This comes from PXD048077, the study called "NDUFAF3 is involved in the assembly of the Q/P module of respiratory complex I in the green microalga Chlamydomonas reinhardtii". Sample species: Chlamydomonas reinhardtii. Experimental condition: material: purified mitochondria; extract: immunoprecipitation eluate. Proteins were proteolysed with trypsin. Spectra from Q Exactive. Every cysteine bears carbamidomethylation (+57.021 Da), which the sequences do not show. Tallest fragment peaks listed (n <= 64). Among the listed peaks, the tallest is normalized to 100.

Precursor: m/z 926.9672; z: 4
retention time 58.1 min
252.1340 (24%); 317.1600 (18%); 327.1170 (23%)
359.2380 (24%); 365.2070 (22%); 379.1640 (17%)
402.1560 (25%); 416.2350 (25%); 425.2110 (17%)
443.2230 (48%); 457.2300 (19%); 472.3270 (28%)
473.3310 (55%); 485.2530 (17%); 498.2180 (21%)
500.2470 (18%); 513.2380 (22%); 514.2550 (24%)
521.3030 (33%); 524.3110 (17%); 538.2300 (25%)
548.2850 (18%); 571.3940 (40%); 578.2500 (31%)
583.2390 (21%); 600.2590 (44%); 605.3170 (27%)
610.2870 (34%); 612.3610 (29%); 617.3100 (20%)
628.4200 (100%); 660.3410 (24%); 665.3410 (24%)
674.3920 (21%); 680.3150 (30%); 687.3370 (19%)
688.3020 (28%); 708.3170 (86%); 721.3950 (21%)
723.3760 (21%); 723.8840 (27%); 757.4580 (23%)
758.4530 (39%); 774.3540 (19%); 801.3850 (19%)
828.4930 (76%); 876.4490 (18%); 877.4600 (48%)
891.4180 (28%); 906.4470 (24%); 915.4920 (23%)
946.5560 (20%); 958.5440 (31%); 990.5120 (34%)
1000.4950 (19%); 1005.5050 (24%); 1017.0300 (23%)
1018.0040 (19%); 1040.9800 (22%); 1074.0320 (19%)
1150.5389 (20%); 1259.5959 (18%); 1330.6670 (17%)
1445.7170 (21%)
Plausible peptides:
1) AGSAGVPFFGVCPVVLDPTTGNEICTTEAEGVLALR	strong, 90%
Modified residues: only the fixed ones
Chemical formula: C162H258N42O53S2
Theoretical neutral mass: 3703.8226 Da
Precursor error: +4.6 ppm
Intensity explained: 34%
Species: Chlamydomonas reinhardtii
Fragment matches: 359.2380 -> y3 | 472.3270 -> y4 | 571.3940 -> y5 | 628.4200 -> y6 | 757.4580 -> y7 | 828.4930 -> y8 | 660.3410 -> y12++ | 1074.0320 -> y20++ | 443.2230 -> b6 | 687.3370 -> b8 | 990.5120 -> b11 | 1150.5389 -> b12 | 1445.7170 -> b15 | 425.2110 -> b6-H2O | 524.3110 -> internal-PVVLD | 548.2850 -> internal-PFFGV | 708.3170 -> internal-PFFGVC